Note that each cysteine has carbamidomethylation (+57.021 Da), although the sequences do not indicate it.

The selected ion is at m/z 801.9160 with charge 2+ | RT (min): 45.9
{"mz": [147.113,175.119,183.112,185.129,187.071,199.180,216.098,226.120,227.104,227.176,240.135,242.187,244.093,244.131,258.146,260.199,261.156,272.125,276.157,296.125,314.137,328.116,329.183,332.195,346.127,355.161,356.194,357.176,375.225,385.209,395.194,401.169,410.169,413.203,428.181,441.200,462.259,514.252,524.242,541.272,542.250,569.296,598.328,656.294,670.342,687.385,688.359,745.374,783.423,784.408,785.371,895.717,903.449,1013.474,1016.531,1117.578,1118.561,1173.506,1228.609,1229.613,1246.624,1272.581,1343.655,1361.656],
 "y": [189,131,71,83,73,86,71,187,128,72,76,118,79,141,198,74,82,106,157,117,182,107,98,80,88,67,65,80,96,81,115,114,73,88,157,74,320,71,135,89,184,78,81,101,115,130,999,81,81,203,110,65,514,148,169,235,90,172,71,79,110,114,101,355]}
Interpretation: IKDETITNPESVEK - very strong
Modifications: none
Mass error: +1.6 ppm
Explained intensity: 65%
Backbone bonds with an ion: 11 of 13
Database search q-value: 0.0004
Neutral mass: 1601.817 Da
Order not fixed by the main ion series: T7-N8, P9-E10
Fragment assignments:
- y1, 147.113
- internal TN, 216.098
- internal PE, 227.104
- b2, 242.187
- internal KD, 244.131
- y2-H2O, 258.146
- y2, 276.157
- internal PES-H2O, 296.125
- internal PES, 314.137
- internal DET-H2O, 328.116
- internal ITN, 329.183
- internal DET, 346.127
- y3, 375.225
- internal PESV, 413.203
- internal NPES, 428.181
- y4, 462.259
- internal PESVE, 542.250
- b5-H2O, 569.296
- y6-H2O, 670.342
- y6, 688.359
- y13²⁺, 745.374
- b7-H2O, 783.423
- b7-NH3, 784.408
- y7-NH3, 785.371
- y8, 903.449
- y9, 1016.531
- y10, 1117.578
- b11, 1228.609
- b11+i, 1229.613
- y11, 1246.624
- y12-H2O, 1343.655
- y12, 1361.656

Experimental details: Sample details: organism: Cuerna striata; material: spermatostyles (pooled from several males); extract: SDS-PAGE gel slice, in-gel tryptic digest; fraction: gel slice 2. Proteins were digested with trypsin. Instrument used: Orbitrap Fusion Lumos.